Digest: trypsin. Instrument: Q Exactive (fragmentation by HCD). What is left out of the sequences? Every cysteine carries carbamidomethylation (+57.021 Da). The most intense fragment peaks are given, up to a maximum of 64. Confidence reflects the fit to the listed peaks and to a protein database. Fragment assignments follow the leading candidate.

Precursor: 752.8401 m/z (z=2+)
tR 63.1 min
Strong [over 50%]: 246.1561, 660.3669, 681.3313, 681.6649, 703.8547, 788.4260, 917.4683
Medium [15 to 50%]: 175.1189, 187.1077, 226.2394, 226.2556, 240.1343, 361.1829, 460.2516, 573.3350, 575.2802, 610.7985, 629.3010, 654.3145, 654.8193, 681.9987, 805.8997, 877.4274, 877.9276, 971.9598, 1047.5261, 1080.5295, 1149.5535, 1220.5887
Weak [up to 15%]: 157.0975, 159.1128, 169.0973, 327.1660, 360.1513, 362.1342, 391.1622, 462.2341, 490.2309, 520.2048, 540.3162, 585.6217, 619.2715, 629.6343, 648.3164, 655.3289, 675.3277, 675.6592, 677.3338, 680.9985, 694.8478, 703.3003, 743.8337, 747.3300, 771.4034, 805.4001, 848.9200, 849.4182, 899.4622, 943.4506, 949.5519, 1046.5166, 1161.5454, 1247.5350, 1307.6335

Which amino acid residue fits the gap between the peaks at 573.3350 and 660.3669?
Subtraction gives 87.0319, which matches the residue mass of serine (S) (87.0320).

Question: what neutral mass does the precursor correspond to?
The m/z less the proton mass (1.00728), all multiplied by 2, is 1503.666 Da.

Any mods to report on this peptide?
Yes. Modification list: phosphorylation on S4.

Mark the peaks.
159.1128 -> a2, 169.0973 -> b2-H2O, 175.1189 -> y1, 187.1077 -> b2, 240.1343 -> b3-H2O, 246.1561 -> y2, 327.1660 -> b4-H3PO4, 361.1829 -> y3, 460.2516 -> y4, 490.2309 -> b5-H3PO4, 573.3350 -> y5, 575.2802 -> y10-H3PO4²⁺, 610.7985 -> y11-H3PO4²⁺, 619.2715 -> b6-H3PO4, 654.3145 -> y12-H3PO4²⁺, 654.8193 -> y12-H3PO4²⁺ iso1, 660.3669 -> y6, 703.3003 -> y12²⁺, 703.8547 -> precursor-H3PO4²⁺, 743.8337 -> precursor-H2O²⁺, 747.3300 -> b7-H3PO4, 771.4034 -> y7-NH3, 788.4260 -> y7, 899.4622 -> y8-H2O, 917.4683 -> y8, 1046.5166 -> b10-H3PO4, 1080.5295 -> y9, 1149.5535 -> y10-H3PO4, 1161.5454 -> b11-H3PO4, 1220.5887 -> y11-H3PO4, 1247.5350 -> y10, 1307.6335 -> y12-H3PO4

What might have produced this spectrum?
VSAS[+79.9663]YEQSLVDAR
Certainty: 0.99

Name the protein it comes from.
Similarity to transcription regulator (Q9FK48), residues 76 to 88; the same sequence is also encoded elsewhere (other genes: 4).

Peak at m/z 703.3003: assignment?
It is y12²⁺ at m/z 703.3003: the last 12 residues (SASYEQSLVDAR), charge 2+.

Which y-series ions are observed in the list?
y1, y2, y3, y4, y5, y6, y7, y8, y9, y10 and y12.